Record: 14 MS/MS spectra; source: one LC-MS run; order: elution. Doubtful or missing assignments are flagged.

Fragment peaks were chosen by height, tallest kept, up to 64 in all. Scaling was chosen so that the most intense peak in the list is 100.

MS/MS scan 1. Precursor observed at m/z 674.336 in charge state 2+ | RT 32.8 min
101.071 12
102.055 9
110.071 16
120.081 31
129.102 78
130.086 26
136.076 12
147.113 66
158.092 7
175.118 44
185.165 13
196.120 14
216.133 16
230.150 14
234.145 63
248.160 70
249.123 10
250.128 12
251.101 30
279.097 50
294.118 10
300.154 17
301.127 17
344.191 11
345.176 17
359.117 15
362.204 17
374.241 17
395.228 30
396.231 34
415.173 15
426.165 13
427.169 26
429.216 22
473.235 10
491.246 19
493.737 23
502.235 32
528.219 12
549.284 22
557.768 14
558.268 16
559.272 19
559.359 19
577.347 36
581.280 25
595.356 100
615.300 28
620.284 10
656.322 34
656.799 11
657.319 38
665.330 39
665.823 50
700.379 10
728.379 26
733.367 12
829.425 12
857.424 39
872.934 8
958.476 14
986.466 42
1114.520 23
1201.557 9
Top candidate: RDHALLEEQSK with a sodium ion in place of a proton (+21.982 Da); the site is not settled (90%)
Protein match: Alpha-actinin-4 (Actn4, P57780); Species: Mus musculus
Labelled peaks: y1+ 147.113, y2+ 234.145, y3+ 362.204, y4+ 491.246, y5+ 620.284, y6+ 733.367, b2+ 294.118, b5+ 615.300, b6+ 728.379, b7+ 857.424, b7++ 429.216, b8+ 986.466, b8++ 493.737, b9+ 1114.520, b9++ 557.768, b10+ 1201.557, y1-H2O+ 129.102, y1-NH3+ 130.086, y2-H2O+ 216.133, y3-H2O+ 344.191, y3-NH3+ 345.176, y4-H2O+ 473.235, y7-NH3+ 829.425, a8+ 958.476, parent-H2O++ 665.330, parent-NH3++ 665.823, Imm-Q 101.071, Imm-E 102.055, Imm-H 110.071, b9++ M+1 558.268

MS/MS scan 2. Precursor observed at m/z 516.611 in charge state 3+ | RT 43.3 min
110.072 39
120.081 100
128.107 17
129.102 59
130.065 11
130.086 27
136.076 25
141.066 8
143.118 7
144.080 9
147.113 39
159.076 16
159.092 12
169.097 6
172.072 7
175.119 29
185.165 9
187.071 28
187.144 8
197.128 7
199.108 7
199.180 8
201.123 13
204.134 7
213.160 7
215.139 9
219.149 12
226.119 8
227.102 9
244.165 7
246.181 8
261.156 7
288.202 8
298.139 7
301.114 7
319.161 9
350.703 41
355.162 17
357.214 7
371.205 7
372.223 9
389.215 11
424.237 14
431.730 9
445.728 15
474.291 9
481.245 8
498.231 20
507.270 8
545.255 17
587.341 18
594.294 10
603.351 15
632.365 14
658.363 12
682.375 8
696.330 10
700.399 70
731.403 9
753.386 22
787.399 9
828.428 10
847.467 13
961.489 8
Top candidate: no reliable match

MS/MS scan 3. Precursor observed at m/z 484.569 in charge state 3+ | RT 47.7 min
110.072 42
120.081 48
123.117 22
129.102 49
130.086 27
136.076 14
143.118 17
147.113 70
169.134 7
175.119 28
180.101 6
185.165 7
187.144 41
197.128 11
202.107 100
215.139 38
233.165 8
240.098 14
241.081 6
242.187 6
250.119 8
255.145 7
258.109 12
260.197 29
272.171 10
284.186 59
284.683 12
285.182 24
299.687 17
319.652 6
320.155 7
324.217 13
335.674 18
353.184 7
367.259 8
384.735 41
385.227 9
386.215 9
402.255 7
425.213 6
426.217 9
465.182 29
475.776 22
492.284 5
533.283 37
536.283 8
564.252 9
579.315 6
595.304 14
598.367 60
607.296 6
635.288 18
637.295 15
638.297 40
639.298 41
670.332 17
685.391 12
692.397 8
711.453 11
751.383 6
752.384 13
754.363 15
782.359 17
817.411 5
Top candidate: RGNDVAFHFNPR plus a sodium ion in place of a proton (+21.982 Da), site not determined (90%)
Protein match: Galectin-3 (Lgals3, P16110); Species: Mus musculus
Labelled peaks: y1+ 175.119, y2+ 272.171, y3+ 386.215, y4+ 533.283, y5++ 335.674, y6+ 817.411, b4+ 465.182, b5+ 564.252, b6+ 635.288, b7+ 782.359, b11++ 639.298, y2-NH3+ 255.145, a6+ 607.296, a7+ 754.363, Imm-H 110.072, Imm-F 120.081

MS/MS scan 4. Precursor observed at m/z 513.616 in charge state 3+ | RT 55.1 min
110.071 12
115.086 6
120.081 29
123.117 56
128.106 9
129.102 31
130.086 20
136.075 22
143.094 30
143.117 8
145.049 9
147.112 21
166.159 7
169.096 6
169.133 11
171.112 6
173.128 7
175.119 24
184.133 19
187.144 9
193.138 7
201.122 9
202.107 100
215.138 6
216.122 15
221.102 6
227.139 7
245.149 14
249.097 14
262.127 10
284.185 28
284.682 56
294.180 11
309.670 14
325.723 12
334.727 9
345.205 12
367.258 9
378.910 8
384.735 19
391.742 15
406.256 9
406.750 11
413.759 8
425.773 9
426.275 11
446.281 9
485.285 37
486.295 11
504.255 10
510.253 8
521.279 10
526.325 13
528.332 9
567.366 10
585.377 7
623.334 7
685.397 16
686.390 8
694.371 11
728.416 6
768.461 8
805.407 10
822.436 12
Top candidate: (+42.01)-KHVNPVQALSEFK (80%)
Labelled peaks: y1+ 147.112, y2+ 294.180, y4+ 510.253, y5+ 623.334, y6+ 694.371, y7+ 822.436, b1+ 171.112, b4+ 521.279, b5++ 309.670, y1-H2O+ 129.102, y1-NH3+ 130.086, y7-NH3+ 805.407, b4-NH3+ 504.255, a1+ 143.117, Imm-H 110.071, Imm-F 120.081

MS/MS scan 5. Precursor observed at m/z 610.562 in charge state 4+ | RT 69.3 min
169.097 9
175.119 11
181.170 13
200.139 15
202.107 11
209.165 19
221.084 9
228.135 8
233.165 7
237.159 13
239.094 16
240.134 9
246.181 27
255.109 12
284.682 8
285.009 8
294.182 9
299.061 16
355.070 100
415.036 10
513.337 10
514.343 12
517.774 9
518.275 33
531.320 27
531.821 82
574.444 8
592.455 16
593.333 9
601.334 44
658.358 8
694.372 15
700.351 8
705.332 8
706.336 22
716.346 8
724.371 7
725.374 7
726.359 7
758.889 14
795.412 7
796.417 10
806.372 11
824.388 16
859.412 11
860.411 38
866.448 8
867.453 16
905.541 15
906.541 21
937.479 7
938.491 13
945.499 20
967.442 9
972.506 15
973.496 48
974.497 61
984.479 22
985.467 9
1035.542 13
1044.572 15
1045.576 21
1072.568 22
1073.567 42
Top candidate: NIIHGSDSVESAEKEIHLWFK (85%)
Calculated monoisotopic mass: 2438.2230 Da; Share of listed intensity explained: 12%
Labelled peaks: y2+ 294.182, y4+ 593.333, y11++ 694.372, y12++ 758.889, y18+++ 700.351, b2+ 228.135, b8+ 824.388, b5-NH3+ 518.275, b8-H2O+ 806.372, a2+ 200.139

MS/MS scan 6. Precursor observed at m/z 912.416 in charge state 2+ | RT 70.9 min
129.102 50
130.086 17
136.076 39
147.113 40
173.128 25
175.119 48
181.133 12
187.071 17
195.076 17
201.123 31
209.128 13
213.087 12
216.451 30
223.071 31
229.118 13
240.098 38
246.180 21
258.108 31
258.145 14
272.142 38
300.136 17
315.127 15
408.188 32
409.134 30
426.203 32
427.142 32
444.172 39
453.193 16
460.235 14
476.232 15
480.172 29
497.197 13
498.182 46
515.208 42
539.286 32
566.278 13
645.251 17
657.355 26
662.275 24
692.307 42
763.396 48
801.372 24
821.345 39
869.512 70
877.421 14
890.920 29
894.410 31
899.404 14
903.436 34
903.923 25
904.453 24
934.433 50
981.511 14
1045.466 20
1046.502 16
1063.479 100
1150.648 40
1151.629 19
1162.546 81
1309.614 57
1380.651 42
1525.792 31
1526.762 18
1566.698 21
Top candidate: (+42.01)-QSGEAFVELESEDDVK (75%)
Labelled peaks: y1+ 147.113, y2+ 246.180, y4+ 476.232, y6+ 692.307, y7+ 821.345, y8+ 934.433, y9+ 1063.479, y10+ 1162.546, y11+ 1309.614, y12+ 1380.651, y14+ 1566.698, b2+ 258.108, b3+ 315.127, b4+ 444.172, b5+ 515.208, b6+ 662.275, y1-H2O+ 129.102, y1-NH3+ 130.086, y9-H2O+ 1045.466, b2-H2O+ 240.098, b4-NH3+ 427.142, b5-H2O+ 497.197, b5-NH3+ 498.182, b6-NH3+ 645.251, int GE 187.071, int VE-CO 201.123, int VE 229.118

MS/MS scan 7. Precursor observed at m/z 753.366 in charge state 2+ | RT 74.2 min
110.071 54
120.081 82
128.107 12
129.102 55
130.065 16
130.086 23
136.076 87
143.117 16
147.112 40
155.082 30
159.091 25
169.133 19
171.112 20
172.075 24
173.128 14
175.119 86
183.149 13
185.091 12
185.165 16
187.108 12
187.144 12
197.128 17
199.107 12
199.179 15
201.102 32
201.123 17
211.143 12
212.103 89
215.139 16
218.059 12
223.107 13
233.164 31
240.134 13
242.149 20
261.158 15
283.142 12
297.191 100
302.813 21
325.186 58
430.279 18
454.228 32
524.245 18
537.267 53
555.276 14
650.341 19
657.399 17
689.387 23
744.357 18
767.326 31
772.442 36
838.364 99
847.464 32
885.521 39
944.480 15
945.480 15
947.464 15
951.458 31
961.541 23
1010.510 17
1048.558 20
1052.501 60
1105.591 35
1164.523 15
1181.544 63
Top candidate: (+26.02)-AGGIETIANEFSDR (90%)
Calculated monoisotopic mass: 1504.7158 Da; Share of listed intensity explained: 51%; Protein match: Heat shock protein 105 kDa (Hsph1, Q61699); Species: Mus musculus
Labelled peaks: y1+ 175.119, y4+ 524.245, y6+ 767.326, y7+ 838.364, y8+ 951.458, y9+ 1052.501, y10+ 1181.544, b2+ 155.082, b3+ 212.103, b4+ 325.186, b5+ 454.228, b6+ 555.276, y10-NH3+ 1164.523, b6-H2O+ 537.267, b7-H2O+ 650.341, a4+ 297.191, parent-H2O++ 744.357, int GI-CO 143.117, int GI 171.112, int TI-CO 187.144, int TI-H2O 197.128, int TI 215.139, Imm-F 120.081

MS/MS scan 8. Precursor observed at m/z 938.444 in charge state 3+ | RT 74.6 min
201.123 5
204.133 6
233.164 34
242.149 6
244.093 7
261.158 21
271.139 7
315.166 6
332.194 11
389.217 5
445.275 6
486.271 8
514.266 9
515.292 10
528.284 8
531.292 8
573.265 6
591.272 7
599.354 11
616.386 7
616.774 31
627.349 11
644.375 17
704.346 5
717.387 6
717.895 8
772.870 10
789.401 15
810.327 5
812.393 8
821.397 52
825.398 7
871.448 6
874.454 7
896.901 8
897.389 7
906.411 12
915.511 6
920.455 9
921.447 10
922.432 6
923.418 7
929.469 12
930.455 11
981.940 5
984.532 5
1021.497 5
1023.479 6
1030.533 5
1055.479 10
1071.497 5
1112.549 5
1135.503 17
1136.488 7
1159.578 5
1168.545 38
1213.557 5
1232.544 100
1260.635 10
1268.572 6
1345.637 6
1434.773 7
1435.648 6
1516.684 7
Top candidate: FIQDSIFGLC(+47.98)PHM(+15.99)TEDNKDLIQGK (70%); FIQDSIFGLC(+47.98)PH(+15.99)MTEDNKDLIQGK (15%)
Same sequence; the site is what is uncertain.
Protein match: Protein disulfide-isomerase A3 (Pdia3, P27773); Species: Mus musculus
Labelled peaks under the best match: y2+ 204.133, y3+ 332.194, y4+ 445.275, y8+ 915.511, y9+ 1030.533, y10+ 1159.578, y11+ 1260.635, y12++ 704.346, y13++ 772.870, y14++ 821.397, y15++ 896.901, y17++ 981.940, y18++ 1055.479, b2+ 261.158, b3+ 389.217, b5+ 591.272, y3-NH3+ 315.166, y14-CH4SO++ 789.401, y14-H2O++ 812.393, y18-CH4SO++ 1023.479, y22-NH3++ 1268.572, b5-H2O+ 573.265, b21-H2O++ 1232.544, a2+ 233.164, int SI 201.123, int IQ 242.149, int QD 244.093

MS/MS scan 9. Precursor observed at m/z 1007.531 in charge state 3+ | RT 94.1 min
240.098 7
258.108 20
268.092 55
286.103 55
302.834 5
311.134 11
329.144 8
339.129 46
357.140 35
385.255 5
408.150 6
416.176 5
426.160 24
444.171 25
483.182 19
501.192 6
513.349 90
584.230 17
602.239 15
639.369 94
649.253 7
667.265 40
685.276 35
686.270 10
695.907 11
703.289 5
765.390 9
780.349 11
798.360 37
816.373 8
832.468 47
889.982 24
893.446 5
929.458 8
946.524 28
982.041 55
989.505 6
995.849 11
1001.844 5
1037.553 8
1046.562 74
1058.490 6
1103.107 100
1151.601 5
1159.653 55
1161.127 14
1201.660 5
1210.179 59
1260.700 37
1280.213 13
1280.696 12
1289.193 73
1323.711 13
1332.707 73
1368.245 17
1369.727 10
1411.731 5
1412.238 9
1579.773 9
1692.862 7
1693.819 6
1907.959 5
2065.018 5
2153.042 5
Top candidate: (+26.02)-DGSASGTTLLEALDC(+57.02)ILPPTRPTDKPLR (90%)
Calculated monoisotopic mass: 3019.5648 Da; Share of listed intensity explained: 87%; Protein match: Elongation factor 1-alpha 1 (Eef1a1, P10126); Species: Mus musculus
Labelled peaks: y3+ 385.255, y4+ 513.349, y11++ 639.369, y12++ 695.907, y14++ 832.468, y15++ 889.982, y16++ 946.524, y17++ 982.041, y18++ 1046.562, y19++ 1103.107, y20++ 1159.653, y21++ 1210.179, y22++ 1260.700, y23++ 1289.193, y24++ 1332.707, y25++ 1368.245, b3+ 286.103, b4+ 357.140, b5+ 444.171, b6+ 501.192, b7+ 602.239, b8+ 703.289, b9+ 816.373, b10+ 929.458, b11+ 1058.490, y18-H2O++ 1037.553, y21-NH3++ 1201.660, y23-H2O++ 1280.213, y23-NH3++ 1280.696, y24-H2O++ 1323.711, b3-H2O+ 268.092, b4-H2O+ 339.129, b5-H2O+ 426.160, b6-H2O+ 483.182, b7-H2O+ 584.230, b8-H2O+ 685.276, b9-H2O+ 798.360, a3+ 258.108, a4+ 329.144, a5+ 416.176, parent-NH3+++ 1001.844

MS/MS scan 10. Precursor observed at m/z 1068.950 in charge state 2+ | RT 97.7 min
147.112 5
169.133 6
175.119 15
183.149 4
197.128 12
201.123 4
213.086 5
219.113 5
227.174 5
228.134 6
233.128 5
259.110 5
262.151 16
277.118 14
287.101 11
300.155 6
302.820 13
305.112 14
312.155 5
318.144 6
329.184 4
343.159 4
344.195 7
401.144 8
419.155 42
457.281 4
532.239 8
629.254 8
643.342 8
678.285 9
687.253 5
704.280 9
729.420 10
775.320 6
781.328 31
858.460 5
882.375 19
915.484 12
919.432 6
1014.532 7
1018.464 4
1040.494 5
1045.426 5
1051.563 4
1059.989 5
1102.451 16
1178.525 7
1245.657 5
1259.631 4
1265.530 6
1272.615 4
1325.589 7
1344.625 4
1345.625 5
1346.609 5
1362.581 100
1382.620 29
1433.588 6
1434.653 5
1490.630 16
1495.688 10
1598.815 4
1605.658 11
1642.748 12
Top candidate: (+42.01)-DFNLDGAPYGYTPFC(+57.02)DSR (80%)
Labelled peaks: y1+ 175.119, y2+ 262.151, y6+ 781.328, y7+ 882.375, y8+ 1045.426, y9+ 1102.451, y10+ 1265.530, y11+ 1362.581, y12+ 1433.588, y13+ 1490.630, y14+ 1605.658, b2+ 305.112, b3+ 419.155, b4+ 532.239, b6+ 704.280, b7+ 775.320, b2-H2O+ 287.101, b3-H2O+ 401.144, b5-H2O+ 629.254, b6-NH3+ 687.253, a2+ 277.118, int NL 228.134, int PYG 318.144, int NLD 343.159

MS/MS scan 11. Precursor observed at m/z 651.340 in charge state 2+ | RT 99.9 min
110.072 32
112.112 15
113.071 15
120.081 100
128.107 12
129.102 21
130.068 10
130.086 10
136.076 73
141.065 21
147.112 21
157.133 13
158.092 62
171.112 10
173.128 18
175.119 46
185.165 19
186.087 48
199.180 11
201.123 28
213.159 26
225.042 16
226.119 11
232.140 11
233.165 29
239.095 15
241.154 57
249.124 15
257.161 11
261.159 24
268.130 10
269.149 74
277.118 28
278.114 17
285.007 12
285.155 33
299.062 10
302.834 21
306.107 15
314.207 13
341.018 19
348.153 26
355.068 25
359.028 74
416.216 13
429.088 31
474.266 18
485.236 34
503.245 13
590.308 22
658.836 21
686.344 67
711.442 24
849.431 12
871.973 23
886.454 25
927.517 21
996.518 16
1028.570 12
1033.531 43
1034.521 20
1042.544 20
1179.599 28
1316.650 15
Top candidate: (+26.02)-IEFSLPDLEGR (85%)
Calculated monoisotopic mass: 1300.6663 Da; Share of listed intensity explained: 35%; Protein match: 26S proteasome regulatory subunit 7 (Psmc2, P46471); Species: Mus musculus
Labelled peaks: y1+ 175.119, y2+ 232.140, y4+ 474.266, y6+ 686.344, y8+ 886.454, y9+ 1033.531, b2+ 269.149, b3+ 416.216, b4+ 503.245, y1-NH3+ 158.092, b4-H2O+ 485.236, a1+ 112.112, a2+ 241.154, Imm-F 120.081

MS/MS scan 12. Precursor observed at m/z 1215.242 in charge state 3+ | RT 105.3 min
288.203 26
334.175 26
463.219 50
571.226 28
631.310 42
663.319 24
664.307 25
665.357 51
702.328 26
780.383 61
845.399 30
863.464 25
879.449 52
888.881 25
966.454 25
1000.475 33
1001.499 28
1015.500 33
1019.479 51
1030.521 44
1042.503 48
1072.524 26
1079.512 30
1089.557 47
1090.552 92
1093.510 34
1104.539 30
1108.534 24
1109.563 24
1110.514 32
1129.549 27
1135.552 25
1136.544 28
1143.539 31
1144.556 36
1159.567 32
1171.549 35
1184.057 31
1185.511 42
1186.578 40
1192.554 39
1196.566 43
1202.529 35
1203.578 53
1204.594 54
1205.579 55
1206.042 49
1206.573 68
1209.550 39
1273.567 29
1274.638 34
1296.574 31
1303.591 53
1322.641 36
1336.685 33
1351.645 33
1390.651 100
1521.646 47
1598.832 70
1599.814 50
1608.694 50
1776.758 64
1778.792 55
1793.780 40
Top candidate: VAYEISVQEAIALYGGNSPASMSTC(+57.02)YVDGSFGIGK with an M+2 precursor (60%); VAYEISVQEAIALYGGN(+0.98)SPASMSTC(+57.02)YVDGSFGIGK with an M+1 precursor (25%)
The 1 Da shift has two readings: isotope or deamidation.
Protein match: Amine oxidase [copper-containing] 3 (Aoc3, O70423); Species: Mus musculus
Labelled peaks under the best match: y7+ 665.357, y8+ 780.383, y9+ 879.449, y10+ 1042.503, y11+ 1202.529, y12+ 1303.591, y13+ 1390.651, y14+ 1521.646, y15+ 1608.694, y17+ 1776.758, y17++ 888.881, b3+ 334.175, b4+ 463.219, b6+ 663.319, b9+ 1019.479, b10+ 1090.552, b12+ 1274.638, y11-NH3+ 1185.511, b9-H2O+ 1001.499, b10-H2O+ 1072.524, b11-NH3+ 1186.578

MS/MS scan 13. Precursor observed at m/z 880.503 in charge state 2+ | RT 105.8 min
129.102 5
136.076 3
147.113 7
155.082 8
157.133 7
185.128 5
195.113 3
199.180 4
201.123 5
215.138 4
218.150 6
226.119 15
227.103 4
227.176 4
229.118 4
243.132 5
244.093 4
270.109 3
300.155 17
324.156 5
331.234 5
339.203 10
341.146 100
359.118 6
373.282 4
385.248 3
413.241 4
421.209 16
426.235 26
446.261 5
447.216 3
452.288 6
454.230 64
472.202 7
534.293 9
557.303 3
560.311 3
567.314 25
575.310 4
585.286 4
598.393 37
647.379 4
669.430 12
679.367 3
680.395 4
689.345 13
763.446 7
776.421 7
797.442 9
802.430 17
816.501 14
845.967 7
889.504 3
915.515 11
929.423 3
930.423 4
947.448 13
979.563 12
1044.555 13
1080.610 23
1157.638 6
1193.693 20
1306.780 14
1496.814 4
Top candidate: (+26.02)-AGADIIITYFAPQLLK (90%)
Calculated monoisotopic mass: 1758.9920 Da; Share of listed intensity explained: 66%; Protein match: Delta-aminolevulinic acid dehydratase (Alad, P10518); Species: Mus musculus
Labelled peaks: y1+ 147.113, y3+ 373.282, y5+ 598.393, y6+ 669.430, y7+ 816.501, y8+ 979.563, y9+ 1080.610, y10+ 1193.693, y11+ 1306.780, b2+ 155.082, b3+ 226.119, b4+ 341.146, b5+ 454.230, b6+ 567.314, b7+ 680.395, y1-H2O+ 129.102, a5+ 426.235, int II-CO 199.180, int DI-CO 201.123, int IT 215.138, int II 227.176, int DI 229.118, int GAD 244.093, int ADI 300.155, int PQL 339.203, int ADII 413.241, int PQLL 452.288, Imm-Y 136.076

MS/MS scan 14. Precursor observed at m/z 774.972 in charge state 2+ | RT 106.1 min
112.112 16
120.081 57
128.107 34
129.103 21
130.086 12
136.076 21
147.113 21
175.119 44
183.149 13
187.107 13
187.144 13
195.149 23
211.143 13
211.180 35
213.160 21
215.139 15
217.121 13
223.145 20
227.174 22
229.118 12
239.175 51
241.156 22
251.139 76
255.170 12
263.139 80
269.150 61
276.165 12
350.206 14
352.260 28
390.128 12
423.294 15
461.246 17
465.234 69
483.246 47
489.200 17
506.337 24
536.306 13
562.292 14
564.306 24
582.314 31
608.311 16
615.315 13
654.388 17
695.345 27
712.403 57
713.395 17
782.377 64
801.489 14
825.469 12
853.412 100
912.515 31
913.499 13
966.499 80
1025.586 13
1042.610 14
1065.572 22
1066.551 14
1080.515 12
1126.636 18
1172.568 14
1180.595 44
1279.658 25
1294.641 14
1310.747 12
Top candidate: (+26.02)-VLLATLSIPITPER (85%)
Calculated monoisotopic mass: 1547.9287 Da; Share of listed intensity explained: 20%; Protein match: Eukaryotic translation initiation factor 3 subunit A (Eif3a, P23116); Species: Mus musculus
Labelled peaks: y1+ 175.119, y6+ 712.403, y7+ 825.469, y8+ 912.515, y9+ 1025.586, y10+ 1126.636, y12+ 1310.747, b2+ 239.175, b3+ 352.260, b4+ 423.294, b5-H2O+ 506.337, a2+ 211.180

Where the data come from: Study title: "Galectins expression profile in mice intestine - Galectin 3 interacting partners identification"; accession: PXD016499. The analysed material came from Mus musculus. The digestion used trypsin. Note that fragmentation was by HCD.